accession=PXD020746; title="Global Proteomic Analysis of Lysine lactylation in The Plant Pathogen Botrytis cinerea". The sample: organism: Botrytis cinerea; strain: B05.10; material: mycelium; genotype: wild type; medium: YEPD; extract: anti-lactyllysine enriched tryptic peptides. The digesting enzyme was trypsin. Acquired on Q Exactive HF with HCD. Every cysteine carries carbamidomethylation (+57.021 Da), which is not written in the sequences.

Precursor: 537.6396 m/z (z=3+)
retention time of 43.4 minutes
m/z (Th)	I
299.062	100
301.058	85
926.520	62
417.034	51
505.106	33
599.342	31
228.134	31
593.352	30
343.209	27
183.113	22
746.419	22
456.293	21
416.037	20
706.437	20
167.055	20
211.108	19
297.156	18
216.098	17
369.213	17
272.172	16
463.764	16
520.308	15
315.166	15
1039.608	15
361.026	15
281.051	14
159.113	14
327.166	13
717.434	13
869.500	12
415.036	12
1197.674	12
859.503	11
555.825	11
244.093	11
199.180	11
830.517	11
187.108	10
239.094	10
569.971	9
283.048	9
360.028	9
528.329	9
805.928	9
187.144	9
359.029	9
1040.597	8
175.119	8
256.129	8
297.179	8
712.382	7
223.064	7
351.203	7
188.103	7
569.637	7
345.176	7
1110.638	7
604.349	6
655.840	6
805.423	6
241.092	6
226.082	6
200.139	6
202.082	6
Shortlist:
  LNSVSAIGYLHIAPR (0.99)
Elemental formula: C73H119N21O20 | Explained intensity: 37% | Bond coverage: 13 of 14 | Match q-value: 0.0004 | Order taken from the database: L1-N2
Ions assigned:
y8: 926.520
y11++: 599.342
b2: 228.134
y5: 593.352
y3: 343.209
y4: 456.293
y6: 706.437
b2-NH3: 211.108
b3-H2O: 297.156
y2: 272.172
y8++: 463.764
y9++: 520.308
b3: 315.166
y9: 1039.608
y7: 869.500
y11: 1197.674
y10++: 555.825
y1: 175.119
y5++: 297.179
int SVSA: 345.176
y10: 1110.638
a2: 200.139